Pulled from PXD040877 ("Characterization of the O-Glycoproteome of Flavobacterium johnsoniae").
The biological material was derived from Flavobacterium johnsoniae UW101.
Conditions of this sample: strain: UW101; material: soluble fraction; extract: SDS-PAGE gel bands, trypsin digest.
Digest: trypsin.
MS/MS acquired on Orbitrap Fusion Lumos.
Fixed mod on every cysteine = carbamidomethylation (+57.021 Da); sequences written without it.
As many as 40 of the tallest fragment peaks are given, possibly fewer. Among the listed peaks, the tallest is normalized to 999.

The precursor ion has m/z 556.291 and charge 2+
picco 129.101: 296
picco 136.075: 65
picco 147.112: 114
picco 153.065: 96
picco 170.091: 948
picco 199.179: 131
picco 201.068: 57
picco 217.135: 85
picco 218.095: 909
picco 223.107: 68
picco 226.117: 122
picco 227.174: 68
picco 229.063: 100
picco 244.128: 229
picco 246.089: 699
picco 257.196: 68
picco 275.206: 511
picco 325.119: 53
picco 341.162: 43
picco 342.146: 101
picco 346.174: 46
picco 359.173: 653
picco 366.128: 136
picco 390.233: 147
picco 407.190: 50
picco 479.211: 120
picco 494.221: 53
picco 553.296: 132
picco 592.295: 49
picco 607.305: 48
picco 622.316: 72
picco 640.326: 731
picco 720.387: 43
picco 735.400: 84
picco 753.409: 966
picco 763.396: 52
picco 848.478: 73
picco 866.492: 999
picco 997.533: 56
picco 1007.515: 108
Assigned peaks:
147.112	y1 +K
275.206	y2 +K
390.233	y3 +D
553.296	y4 +Y
640.326	y5 +S
753.409	y6 +I
866.492	y7 +L
997.533	y8 +M
246.089	b2 +NM
359.173	b3 +L
129.101	y1-H2O
257.196	y2-H2O
622.316	y5-H2O
735.400	y6-H2O
848.478	y7-H2O
229.063	b2-NH3
341.162	b3-H2O
342.146	b3-NH3
218.095	a2
199.179	int LI-CO
227.174	int LI
244.128	int DK
366.128	int SYD
407.190	int YDK
479.211	int ISYD
494.221	int SYDK
136.075	Imm-Y
First choice: NMLISYDKK
Confidence in the match: very high
Elemental formula: C49H82N12O15S
Explained intensity: 81%
Taxon: Flavobacterium johnsoniae
Order taken from the database: none